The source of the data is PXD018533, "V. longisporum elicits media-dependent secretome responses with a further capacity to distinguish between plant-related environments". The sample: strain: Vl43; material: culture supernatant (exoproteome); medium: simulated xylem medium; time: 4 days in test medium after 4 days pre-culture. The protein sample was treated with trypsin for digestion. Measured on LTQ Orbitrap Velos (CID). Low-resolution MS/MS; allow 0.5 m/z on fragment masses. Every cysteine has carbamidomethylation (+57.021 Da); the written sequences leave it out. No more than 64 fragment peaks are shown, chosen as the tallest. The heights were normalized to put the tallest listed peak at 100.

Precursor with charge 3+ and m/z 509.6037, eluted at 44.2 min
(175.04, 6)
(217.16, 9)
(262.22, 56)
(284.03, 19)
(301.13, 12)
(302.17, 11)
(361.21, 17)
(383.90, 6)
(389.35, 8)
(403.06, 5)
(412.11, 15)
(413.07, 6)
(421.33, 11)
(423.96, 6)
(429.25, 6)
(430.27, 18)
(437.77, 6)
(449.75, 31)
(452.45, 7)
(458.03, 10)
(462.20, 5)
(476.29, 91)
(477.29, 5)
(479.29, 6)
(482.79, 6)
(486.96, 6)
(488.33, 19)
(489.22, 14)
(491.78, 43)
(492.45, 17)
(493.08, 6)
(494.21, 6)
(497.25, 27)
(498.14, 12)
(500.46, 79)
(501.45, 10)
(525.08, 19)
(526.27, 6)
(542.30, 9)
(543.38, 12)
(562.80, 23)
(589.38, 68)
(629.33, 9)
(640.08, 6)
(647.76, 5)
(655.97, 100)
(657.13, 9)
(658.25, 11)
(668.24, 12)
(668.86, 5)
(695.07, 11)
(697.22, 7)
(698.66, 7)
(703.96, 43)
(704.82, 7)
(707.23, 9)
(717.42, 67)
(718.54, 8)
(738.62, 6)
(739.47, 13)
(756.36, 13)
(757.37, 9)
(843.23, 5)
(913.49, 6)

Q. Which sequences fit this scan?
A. TDWLLGHSEVTIR, 0.99

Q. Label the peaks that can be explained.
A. 175.04 y1 +R, 389.35 y3 +TI, 488.33 y4 +V, 421.33 y7²⁺ +HSE, 449.75 y8²⁺ +G, 562.80 y10²⁺ +LL, 655.97 y11²⁺ +W, 476.29 y12³⁺ +D, 217.16 b2 +TD, 629.33 b5 +WLL, 412.11 b7²⁺ or y7-H2O²⁺

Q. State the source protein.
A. Neutral ceramidase (BN1723_012101, A0A0G4LEG4), residues 915 to 927; it is shared, with other genes numbering 4.